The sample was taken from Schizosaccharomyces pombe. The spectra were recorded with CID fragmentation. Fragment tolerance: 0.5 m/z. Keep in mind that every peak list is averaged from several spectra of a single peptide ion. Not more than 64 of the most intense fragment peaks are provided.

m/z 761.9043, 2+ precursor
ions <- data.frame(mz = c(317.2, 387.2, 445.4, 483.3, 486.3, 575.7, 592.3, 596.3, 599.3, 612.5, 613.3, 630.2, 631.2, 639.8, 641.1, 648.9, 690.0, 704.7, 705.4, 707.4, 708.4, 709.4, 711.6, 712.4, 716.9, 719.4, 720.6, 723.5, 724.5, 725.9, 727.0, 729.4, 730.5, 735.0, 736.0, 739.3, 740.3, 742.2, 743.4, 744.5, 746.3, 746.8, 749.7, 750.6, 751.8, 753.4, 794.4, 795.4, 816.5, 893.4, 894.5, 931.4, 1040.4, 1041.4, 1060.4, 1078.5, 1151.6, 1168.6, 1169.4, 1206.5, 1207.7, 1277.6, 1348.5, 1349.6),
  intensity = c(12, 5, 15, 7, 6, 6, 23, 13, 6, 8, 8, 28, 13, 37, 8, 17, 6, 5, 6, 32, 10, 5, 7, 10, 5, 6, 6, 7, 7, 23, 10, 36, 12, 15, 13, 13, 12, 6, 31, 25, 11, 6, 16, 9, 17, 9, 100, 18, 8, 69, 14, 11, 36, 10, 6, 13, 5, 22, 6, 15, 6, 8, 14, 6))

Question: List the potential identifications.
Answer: LLQQFVSDFQAAR (prob. 99%)

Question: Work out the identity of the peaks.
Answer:
- 317.2: y3
- 445.4: y4
- 483.3: b4
- 592.3: y5
- 612.5: b5-H2O
- 630.2: b5
- 631.2: b5 isotope
- 639.8: y11-H2O++
- 648.9: y11++
- 705.4: y12++
- 707.4: y6
- 708.4: y6 isotope
- 712.4: b6-NH3
- 729.4: b6
- 730.5: b6 isotope
- 794.4: y7
- 795.4: y7 isotope
- 816.5: b7
- 893.4: y8
- 894.5: y8 isotope
- 931.4: b8
- 1040.4: y9
- 1041.4: y9 isotope
- 1060.4: b9-H2O
- 1078.5: b9
- 1151.6: y10-NH3
- 1168.6: y10
- 1169.4: y10 isotope
- 1206.5: b10
- 1207.7: b10 isotope
- 1277.6: b11
- 1348.5: b12
- 1349.6: b12 isotope

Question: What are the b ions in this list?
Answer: b4, b5, b6, b7, b8, b9, b10, b11 and b12.

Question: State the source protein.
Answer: Tryptophan--tRNA ligase, cytoplasmic (wrs1, Q09692), residues 363 to 375.

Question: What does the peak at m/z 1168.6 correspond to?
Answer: The peak at m/z 1168.6 is assigned to y10, which represents the last 10 residues (QFVSDFQAAR), charge 1+.